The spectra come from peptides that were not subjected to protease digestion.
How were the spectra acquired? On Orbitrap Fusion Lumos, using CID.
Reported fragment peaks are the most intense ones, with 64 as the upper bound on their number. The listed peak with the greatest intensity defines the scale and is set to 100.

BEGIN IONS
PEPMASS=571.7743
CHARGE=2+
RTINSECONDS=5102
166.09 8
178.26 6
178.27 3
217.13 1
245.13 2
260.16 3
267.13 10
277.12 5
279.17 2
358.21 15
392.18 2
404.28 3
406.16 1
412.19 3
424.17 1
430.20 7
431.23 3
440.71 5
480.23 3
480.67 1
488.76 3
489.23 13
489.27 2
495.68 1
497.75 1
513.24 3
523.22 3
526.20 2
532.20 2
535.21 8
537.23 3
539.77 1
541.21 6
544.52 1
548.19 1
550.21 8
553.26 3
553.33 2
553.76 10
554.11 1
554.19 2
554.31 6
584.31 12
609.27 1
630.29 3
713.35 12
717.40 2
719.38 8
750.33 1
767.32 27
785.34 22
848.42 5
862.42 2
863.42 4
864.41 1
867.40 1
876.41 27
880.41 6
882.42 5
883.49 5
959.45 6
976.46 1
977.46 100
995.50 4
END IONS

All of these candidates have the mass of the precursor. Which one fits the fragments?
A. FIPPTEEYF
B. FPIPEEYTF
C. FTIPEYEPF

B - FPIPEEYTF. Matching the b and y ions to the spectrum gives 4 for A, 10 for B and 4 for C.

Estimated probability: 98%
Interpreted peaks: 977.46 -> b8, 876.41 -> b7, 767.32 -> y6-H2O, 785.34 -> y6, 358.21 -> b3, 713.35 -> b6, 584.31 -> b5, 267.13 -> y2, 166.09 -> y1, 430.20 -> y3, 959.45 -> b8-H2O, 880.41 -> y7-H2O, 848.42 -> a7, 412.19 -> y3-H2O, 245.13 -> b2, 217.13 -> a2